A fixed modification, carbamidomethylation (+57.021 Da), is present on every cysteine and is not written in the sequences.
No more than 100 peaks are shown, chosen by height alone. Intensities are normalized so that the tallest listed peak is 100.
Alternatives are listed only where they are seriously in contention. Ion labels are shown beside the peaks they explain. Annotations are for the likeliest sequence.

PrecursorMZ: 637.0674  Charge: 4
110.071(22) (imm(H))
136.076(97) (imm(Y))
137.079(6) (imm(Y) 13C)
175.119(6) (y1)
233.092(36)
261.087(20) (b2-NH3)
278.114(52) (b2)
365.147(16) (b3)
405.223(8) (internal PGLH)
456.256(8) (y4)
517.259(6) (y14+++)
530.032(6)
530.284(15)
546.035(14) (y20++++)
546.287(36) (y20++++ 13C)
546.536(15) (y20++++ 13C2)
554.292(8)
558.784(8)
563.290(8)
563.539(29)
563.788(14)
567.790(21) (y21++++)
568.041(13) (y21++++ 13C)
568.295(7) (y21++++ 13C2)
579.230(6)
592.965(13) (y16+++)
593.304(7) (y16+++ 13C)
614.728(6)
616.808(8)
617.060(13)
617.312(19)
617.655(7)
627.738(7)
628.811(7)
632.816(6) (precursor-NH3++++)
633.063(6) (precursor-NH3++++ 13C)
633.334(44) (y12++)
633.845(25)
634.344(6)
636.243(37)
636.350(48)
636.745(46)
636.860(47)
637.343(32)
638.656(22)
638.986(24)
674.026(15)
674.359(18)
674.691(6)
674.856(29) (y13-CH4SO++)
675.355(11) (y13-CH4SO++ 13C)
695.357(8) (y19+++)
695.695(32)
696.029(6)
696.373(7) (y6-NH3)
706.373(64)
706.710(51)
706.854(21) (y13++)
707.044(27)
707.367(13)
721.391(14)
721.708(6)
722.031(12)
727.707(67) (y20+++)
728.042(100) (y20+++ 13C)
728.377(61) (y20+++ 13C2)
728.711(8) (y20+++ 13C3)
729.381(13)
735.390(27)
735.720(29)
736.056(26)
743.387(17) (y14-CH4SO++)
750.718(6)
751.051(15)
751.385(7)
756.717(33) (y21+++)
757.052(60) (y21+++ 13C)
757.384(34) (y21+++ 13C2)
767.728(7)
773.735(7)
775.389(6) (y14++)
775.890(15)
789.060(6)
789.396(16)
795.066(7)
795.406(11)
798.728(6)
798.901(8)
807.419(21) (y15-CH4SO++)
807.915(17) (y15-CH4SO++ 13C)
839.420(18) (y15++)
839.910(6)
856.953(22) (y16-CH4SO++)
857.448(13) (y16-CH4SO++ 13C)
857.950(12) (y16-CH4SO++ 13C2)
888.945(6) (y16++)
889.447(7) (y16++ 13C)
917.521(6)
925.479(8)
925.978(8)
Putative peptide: YNSPGLHVQHM[Oxidation]GTSHGITRPSPR
ID confidence: confident, 99%
Formula: C108H169N37O33S
Calculated monoisotopic mass: 2544.2404 Da
Bond coverage: 10 of 22
Source protein: Coiled-coil domain-containing protein 6 (CCDC6, Q16204)
Stretches of unproven order: Y1-N2, G5-H7, G12-R19, P20-P22

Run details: The sample analysed here came from Homo sapiens. The method of fragmentation was HCD.